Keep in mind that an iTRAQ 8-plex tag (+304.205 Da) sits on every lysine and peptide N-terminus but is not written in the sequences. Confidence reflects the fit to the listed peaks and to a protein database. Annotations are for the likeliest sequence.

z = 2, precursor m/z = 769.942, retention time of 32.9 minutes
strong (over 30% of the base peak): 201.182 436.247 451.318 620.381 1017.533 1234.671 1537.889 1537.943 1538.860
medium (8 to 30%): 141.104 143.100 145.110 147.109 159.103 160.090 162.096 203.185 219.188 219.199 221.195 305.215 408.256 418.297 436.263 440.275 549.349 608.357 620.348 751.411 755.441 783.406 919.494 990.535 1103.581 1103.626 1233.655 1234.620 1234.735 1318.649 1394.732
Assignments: 451.318 y1 +K, 919.494 y5, 990.535 y6 +A, 1103.626 y7 +L, 436.247 b1 +M, 549.349 b2 +L, 620.381 b3 +A, 783.406 b4 +Y, 1017.533 b6 +YA, 408.256 a1, 755.441 a4, 1538.860 precursor, 305.215 tag ion
Matches:
#1 MLAYYAAK	0.99
Mods: only the fixed ones
Intensity explained: 36%
Cleavages seen: 6 of 7
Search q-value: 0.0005
Source protein: Digeranylgeranylglycerophospholipid reductase (TEU_06540, A0A097QU82)
Taxon: Thermococcus eurythermalis
Residues the ladder does not order: Y5-A6

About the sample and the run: Organism of origin: Thermococcus eurythermalis. Sample details: strain: A501; material: cells; medium: Thermococcales rich medium; time: mid-exponential phase; mixed conditions: pH 4, pH 7 (control), pH 9; genome: CP008887-CP008888. Proteins were subjected to digestion with trypsin. The instrument in this experiment was TripleTOF 5600.